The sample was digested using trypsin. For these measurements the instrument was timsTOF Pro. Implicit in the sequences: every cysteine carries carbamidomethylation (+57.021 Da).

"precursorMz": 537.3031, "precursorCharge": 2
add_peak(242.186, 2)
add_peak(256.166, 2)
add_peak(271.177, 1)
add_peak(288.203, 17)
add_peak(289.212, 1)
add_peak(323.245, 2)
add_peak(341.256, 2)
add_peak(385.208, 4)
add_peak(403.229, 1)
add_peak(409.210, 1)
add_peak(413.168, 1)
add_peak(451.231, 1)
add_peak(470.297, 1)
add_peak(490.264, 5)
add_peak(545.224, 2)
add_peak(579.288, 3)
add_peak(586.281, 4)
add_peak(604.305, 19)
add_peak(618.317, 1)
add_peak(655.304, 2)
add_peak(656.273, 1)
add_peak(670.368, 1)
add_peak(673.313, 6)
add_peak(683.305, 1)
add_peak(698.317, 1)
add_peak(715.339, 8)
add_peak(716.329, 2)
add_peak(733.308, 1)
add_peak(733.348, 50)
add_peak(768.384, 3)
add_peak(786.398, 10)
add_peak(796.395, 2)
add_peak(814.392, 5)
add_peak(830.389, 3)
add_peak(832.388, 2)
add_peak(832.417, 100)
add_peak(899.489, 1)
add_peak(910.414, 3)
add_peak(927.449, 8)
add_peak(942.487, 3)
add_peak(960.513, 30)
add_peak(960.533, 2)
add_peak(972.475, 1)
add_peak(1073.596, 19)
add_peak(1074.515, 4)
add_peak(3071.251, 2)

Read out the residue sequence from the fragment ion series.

The neutral mass calculated from the precursor m/z 537.3031 and charge 2+ is 1072.592 Da.

y series (read from the C-terminus; start 19.018, water plus a proton):
y2 288.203: +269.185 = possibly L/I + R (order not shown)
y3 403.229: +115.026 = D
y4 490.264: +87.035 = S
y5 604.305: +114.041 = N
y6 733.348: +129.043 = E
y7 832.417: +99.069 = V
y8 960.513: +128.096 = K
Gap from the last y ion to MH+: 113.09 = L/I

Start at 1.007 (a proton) and follow the b series from the N-terminus:
b2 242.186: +241.179 = possibly K + L/I (order not shown)
b3 341.256: +99.070 = V
b4 470.297: +129.041 = E
b(n) 786.398: +316.101 = a gap, not read here
b(n) 899.489: +113.091 = L/I
Between the last b ion and the whole peptide (MH+ - H2O): 156.10 = R

Peptide matched to the spectrum: LKVENSDIR, computed mass 1072.588 Da. Caveat: nothing in these steps tells L from I.

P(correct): 0.99
Assignments:
ion	m/z
b(2)	242.186
y(2)-17	271.177
y(2)	288.203
b(3)-18	323.245
b(3)	341.256
y(3)	403.229
b(4)	470.297
y(4)	490.264
y(5)	604.305
y(6)-18	715.339
y(6)-17	716.329
y(6)	733.348
b(7)-18	768.384
b(7)	786.398
y(7)	832.417
b(8)	899.489
y(8)	960.513
prec	1073.596